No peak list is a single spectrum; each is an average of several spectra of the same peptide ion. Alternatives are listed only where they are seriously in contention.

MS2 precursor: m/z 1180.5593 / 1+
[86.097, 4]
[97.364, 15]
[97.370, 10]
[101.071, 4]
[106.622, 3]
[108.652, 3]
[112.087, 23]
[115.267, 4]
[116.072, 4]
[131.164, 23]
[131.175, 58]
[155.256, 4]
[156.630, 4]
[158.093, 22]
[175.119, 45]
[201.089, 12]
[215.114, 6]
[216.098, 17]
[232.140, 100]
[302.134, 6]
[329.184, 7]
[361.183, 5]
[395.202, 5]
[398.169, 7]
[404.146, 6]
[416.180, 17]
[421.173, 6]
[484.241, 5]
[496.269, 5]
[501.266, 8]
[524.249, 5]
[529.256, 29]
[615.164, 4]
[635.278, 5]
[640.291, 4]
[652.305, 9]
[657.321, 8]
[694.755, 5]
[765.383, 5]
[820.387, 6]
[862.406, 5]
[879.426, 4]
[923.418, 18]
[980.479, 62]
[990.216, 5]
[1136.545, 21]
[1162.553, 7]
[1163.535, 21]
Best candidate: AETNIQYEGR
How sure: 99%
Could also be: none
Modified residues: none | Elemental formula: C49H77N15O19 | Calculated monoisotopic mass: 1179.5520 Da | Bond coverage: 8 of 9
Peak identities:
imm(L/I): 86.097
imm(Q): 101.071
imm(R-NH3): 112.087
y1: 175.119
b2: 201.089
TN internal: 216.098
y2: 232.140
b3: 302.134
TNI internal: 329.184
y3: 361.183
b4: 416.180
QYE internal: 421.173
a5: 501.266
y4: 524.249
b5: 529.256
y5-NH3: 635.278
b6-NH3: 640.291
y5: 652.305
b6: 657.321
y6: 765.383
b7: 820.387
y7-NH3: 862.406
y7: 879.426
y8: 980.479
parent-H2O: 1162.553
parent-NH3: 1163.535

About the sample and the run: Sample: Escherichia coli. These are HCD spectra.